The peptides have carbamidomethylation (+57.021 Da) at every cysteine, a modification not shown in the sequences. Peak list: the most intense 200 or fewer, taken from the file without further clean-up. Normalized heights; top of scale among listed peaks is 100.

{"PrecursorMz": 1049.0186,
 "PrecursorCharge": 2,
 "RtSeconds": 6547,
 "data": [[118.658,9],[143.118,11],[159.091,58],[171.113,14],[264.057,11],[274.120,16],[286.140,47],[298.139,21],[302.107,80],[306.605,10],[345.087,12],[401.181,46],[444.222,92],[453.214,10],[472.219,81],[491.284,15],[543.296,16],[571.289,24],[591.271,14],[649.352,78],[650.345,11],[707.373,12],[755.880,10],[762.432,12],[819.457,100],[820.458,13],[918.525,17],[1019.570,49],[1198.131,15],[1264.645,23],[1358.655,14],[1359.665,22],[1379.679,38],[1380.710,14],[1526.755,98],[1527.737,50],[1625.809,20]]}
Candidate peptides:
  AVDWVFDNMTVGLGTGSTVK	confident, 99%
Elemental formula: C93H145N23O30S; Theoretical neutral mass: 2096.0248 Da; Intensity explained: 72%; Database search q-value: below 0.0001; Protein match: Ribose-5-phosphate isomerase A (rpiA, A0A3Q8C8V6)
Matched peaks: a2 (143.118), imm(W) (159.091), b2 (171.113), b3 (286.140), internal VDW (401.181), a4 (444.222), b4 (472.219), y5 (491.284), a5 (543.296), b5 (571.289), y7 (649.352), y8 (762.432), y9 (819.457), y9 isotope (820.458), y10 (918.525), y11 (1019.570), y13 (1264.645), y14 (1379.679), y15 (1526.755), y16 (1625.809)

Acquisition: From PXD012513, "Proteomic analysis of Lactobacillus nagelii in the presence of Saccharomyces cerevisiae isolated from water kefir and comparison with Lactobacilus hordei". Sample conditions: organism: Liquorilactobacillus hordei; strain: TMW 1.1822; material: whole culture cells; treatment: none (single culture); time: 10 hour; medium: water kefir medium. Enzyme: trypsin. Fragment spectra were generated by HCD and measured on Q Exactive HF.